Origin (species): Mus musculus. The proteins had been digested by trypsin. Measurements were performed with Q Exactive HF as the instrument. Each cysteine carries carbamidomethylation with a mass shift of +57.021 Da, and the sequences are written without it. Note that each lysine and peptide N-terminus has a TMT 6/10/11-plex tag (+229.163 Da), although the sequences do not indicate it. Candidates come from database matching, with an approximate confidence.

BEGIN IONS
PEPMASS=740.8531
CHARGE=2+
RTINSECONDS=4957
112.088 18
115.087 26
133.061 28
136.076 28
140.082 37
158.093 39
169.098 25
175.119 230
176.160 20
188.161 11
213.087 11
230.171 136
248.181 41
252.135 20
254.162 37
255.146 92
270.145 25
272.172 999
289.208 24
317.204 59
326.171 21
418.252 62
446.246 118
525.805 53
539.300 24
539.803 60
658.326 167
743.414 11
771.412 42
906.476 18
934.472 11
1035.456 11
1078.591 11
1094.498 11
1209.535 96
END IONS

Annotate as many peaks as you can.
  175.119 y1 +R
  272.172 y2 +P
  1035.456 y8
  317.204 b1 +S
  446.246 b2 +E
  658.326 b4 +PD
  771.412 b5 +L
  934.472 b6 +Y
  1094.498 b7 +C
  1209.535 b8 +D
  158.093 y1-NH3
  254.162 y2-H2O
  255.146 y2-NH3
  289.208 a1
  418.252 a2
  743.414 a5
  906.476 a6
  213.087 int. PD
  326.171 int. PDL
  112.088 imm. R-NH3
  136.076 imm. Y
  230.171 tag ion

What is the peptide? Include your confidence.
SEPDLYCDPR
Est. probability: 99%

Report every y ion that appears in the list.
y1, y2 and y8.

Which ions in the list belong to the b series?
b1, b2, b4, b5, b6, b7 and b8.

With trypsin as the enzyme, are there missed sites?
No missed sites.

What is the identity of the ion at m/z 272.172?
At m/z 272.172 the ion is y2, which denotes the last 2 residues (PR), charge 1+.